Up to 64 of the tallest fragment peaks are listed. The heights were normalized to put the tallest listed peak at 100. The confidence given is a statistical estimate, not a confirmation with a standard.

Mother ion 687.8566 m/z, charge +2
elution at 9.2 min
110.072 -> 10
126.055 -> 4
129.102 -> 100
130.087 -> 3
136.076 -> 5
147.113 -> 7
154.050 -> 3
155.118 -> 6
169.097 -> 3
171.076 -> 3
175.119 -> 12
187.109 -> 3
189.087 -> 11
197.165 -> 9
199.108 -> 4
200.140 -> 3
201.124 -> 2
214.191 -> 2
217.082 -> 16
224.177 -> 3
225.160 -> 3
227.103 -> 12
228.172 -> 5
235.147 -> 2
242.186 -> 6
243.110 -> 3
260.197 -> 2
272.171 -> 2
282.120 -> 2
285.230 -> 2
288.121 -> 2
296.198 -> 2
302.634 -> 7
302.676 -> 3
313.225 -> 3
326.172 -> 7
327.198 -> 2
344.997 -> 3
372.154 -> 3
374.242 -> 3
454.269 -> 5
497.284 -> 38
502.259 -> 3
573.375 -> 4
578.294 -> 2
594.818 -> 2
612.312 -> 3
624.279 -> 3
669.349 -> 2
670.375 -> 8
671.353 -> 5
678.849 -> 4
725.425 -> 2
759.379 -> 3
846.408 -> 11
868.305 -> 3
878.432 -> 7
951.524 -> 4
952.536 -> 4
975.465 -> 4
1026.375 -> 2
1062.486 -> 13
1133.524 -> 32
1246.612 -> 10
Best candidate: KIASESFDGPRPA
Assignment confidence: 0.99
Precursor error: +3.4 ppm
Backbone bonds with an ion: 9 of 12
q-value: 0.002
Protein match: Uncharacterized protein (LOC100827723, I1IQE0)
Location: 70-82
Species: Brachypodium distachyon
Measured neutral mass: 1373.699 Da
Specificity: one end was not made by the enzyme
Residues whose order the peaks leave open: G9-R11, P12-A13
Annotation: 187.109 is y2, 497.284 is y5, 612.312 is y6, 759.379 is y7, 846.408 is y8, 975.465 is y9, 1062.486 is y10, 1133.524 is y11, 1246.612 is y12, 242.186 is b2, 313.225 is b3, 878.432 is b8, 169.097 is y2-H2O, 224.177 is b2-H2O, 225.160 is b2-NH3, 296.198 is b3-NH3, 214.191 is a2, 285.230 is a3, 678.849 is precursor-H2O(2+), 288.121 is internal ASE

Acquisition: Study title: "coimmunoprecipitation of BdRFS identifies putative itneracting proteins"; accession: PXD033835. In terms of species, the sample is from Brachypodium distachyon. Experimental condition: material: leaf; health: healthy; extract: co-immunoprecipitation eluate, in-gel trypsin digest. Digestion was done with trypsin. Instrument used: Q Exactive HF. Fragmentation used: HCD.